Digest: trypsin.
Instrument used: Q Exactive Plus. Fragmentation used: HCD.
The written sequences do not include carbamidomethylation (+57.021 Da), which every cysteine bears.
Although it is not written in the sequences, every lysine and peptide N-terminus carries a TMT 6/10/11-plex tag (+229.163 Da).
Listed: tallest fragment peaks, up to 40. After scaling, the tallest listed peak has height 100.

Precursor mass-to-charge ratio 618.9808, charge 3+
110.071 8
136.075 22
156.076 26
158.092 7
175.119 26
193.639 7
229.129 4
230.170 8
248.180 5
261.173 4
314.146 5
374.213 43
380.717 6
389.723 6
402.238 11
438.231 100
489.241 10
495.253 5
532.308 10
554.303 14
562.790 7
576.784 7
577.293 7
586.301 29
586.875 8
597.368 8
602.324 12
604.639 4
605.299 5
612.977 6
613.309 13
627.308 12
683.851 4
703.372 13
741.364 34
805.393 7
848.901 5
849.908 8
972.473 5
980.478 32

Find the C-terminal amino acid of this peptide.
R (arginine).

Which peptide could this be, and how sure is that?
RYPNDGGYTLDQAR
Certainty: near certain
Could also be: none close

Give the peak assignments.
imm(Y)	136.08
y1-NH3	158.09
y1	175.12
b1^2	193.64
y2-NH3	229.13
intact tag	230.17
y3	374.21
b4^2	380.72
b5^2	438.23
y4	489.24
b7^2	495.25
b2-NH3	532.31
b8^2	576.78
y5	602.32
p-H2O^3	612.98
p-NH3^3	613.31
b9^2	627.31
b10^2	683.85
y6	703.37
b11^2	741.36
b12^2	805.39
b7-NH3	972.47
y9	980.48

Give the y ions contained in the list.
y1, y3, y4, y5, y6 and y9.

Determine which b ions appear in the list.
b1, b4, b5, b7, b8, b9, b10, b11 and b12.